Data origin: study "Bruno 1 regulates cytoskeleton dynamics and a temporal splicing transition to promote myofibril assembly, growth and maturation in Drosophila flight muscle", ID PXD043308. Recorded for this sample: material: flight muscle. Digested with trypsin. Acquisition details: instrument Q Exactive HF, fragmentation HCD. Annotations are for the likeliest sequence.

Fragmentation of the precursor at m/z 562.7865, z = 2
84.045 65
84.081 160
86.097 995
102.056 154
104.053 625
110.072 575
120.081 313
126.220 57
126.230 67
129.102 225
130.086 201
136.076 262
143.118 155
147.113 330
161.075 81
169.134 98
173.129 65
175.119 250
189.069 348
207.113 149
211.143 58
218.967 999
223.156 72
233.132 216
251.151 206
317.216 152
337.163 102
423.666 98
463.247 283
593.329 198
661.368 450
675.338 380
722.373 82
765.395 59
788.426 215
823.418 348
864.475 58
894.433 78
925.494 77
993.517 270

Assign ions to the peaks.
| m/z | ion |
|---|---|
| 147.113 | y1 +K |
| 317.216 | y3 +AV |
| 593.329 | y5 +FE |
| 722.373 | y6 +E |
| 823.418 | y7 +T |
| 993.517 | y9 +GL |
| 189.069 | b2 +MG |
| 129.102 | y1-H2O |
| 130.086 | y1-NH3 |
| 161.075 | a2 |
| 84.045 | E-H2O immonium |
| 84.081 | K-NH3 immonium |
| 86.097 | L/I immonium |
| 102.056 | E immonium |
| 104.053 | M immonium |
| 120.081 | F immonium |

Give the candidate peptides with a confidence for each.
MGLTEFEAVK (almost certain)

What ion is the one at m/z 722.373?
The identity of the m/z 722.373 peak is y6: the last 6 residues (EFEAVK), charge 1+.

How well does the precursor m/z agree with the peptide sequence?
m/z (calc) = 562.7864; error = +0.1 ppm.

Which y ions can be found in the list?
y1, y3, y5, y6, y7 and y9.

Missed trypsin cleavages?
Count: 0.